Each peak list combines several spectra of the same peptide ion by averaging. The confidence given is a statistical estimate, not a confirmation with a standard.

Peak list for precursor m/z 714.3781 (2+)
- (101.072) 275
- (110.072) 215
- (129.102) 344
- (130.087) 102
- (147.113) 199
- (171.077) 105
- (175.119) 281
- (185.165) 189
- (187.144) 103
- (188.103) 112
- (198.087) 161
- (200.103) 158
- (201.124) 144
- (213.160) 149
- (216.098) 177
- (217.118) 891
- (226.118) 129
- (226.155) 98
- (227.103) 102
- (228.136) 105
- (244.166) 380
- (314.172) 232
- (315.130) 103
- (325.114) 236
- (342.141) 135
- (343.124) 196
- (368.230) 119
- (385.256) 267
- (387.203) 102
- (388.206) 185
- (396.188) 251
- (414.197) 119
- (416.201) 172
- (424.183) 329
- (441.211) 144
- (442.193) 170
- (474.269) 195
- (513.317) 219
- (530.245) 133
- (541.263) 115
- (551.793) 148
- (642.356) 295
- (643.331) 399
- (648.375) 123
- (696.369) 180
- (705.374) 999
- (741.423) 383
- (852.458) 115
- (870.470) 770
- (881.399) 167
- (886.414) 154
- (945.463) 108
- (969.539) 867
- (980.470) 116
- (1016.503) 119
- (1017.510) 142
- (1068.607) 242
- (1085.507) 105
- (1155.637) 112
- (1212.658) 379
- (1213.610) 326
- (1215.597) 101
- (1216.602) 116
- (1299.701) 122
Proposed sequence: QSGSVVEVEQPLR
Confidence: 99%
Formula: C60H102N18O22 | Theoretical neutral mass: 1426.7416 Da | Cleavages seen: 11 of 12 | From protein: Formyl-CoA:oxalate CoA-transferase (frc, P69902) | Protein's organism: Escherichia coli | Order not shown by the fragments: P11-L12
Matched peaks: y1 = 175.119, y3 = 385.256, y4 = 513.317, y5 = 642.356, y6 = 741.423, y7 = 870.470, y8 = 969.539, y9 = 1068.607, y10 = 1155.637, y11 = 1212.658, y12 = 1299.701, b2 = 216.098, y3-NH3 = 368.230, y7-H2O = 852.458, b2-H2O = 198.087, b4-H2O = 342.141, b4-NH3 = 343.124, b5-H2O = 441.211, b5-NH3 = 442.193, b6-NH3 = 541.263, a1 = 101.072, a2 = 188.103, parent-H2O++ = 705.374, internal-QP = 226.118

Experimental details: The sample analysed here came from Escherichia coli. The spectra were recorded with HCD fragmentation.